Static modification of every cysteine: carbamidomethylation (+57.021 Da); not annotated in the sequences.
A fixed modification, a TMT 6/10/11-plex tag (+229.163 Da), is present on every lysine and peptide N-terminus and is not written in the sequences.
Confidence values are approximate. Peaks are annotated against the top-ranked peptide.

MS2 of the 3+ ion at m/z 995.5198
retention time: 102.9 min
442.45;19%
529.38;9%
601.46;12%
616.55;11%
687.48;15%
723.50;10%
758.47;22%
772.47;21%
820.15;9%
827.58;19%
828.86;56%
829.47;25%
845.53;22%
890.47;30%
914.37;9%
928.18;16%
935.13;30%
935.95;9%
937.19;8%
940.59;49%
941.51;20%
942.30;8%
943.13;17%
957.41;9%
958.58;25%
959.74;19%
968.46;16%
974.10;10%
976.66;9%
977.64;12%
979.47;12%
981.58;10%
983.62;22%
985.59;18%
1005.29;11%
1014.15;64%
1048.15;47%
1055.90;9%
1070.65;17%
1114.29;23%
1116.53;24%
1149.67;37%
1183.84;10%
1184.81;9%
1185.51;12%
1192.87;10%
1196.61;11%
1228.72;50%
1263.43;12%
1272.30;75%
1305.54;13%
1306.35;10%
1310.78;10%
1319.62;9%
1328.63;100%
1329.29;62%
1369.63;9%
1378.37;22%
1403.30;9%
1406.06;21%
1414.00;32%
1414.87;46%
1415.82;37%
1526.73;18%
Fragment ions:
  890.47 y9
  1116.53 y11 +PE
  772.47 y15 2+
  828.86 y16 2+ +L
  1014.15 y20 2+
  1070.65 y21 2+ +L
  1114.29 y22 2+ +S
  1149.67 y23 2+ +A
  1228.72 y25 2+ +SA
  1272.30 y26 2+ +S
  1328.63 y27 2+ +L
  442.45 b2 +VL
  529.38 b3 +S
  687.48 b5 +SA
  758.47 b6 +A
  845.53 b7 +S
  958.58 b8 +L
  935.13 b17 2+
  983.62 b18 2+ +P
  1048.15 b19 2+ +E
  1305.54 b25 2+
  1406.06 b27 2+ +LS
  1526.73 y15-NH3
  827.58 b7-H2O
  940.59 b8-H2O
  1310.78 b12-H2O
  941.51 b8-H2O isotope
  959.74 b8 isotope
Likeliest peptide: VLSSAASLPGSELPSSRPEGSQGGELSR - almost certain, 99%
PTMs: only the fixed ones | Formula: C122[13C]4H211N36[15N]O46 | Theoretical neutral mass: 2983.5413 Da | Error: -1.3 ppm | Explained intensity: 61% | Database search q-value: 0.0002 | Protein match: Protein transport protein Sec16A (SEC16A, O15027) | Location: 2265-2292 | Species: Homo sapiens | Order not fixed by the main ion series: S4-A5, P9-E12, P14-R17, G20-E25, L26-S27

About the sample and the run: The analysed material came from Homo sapiens. The peptides result from digestion with trypsin. Fragmentation was carried out by CID, with Orbitrap Fusion Lumos as the instrument. Fragments were measured at unit resolution, so match them within 0.5 m/z.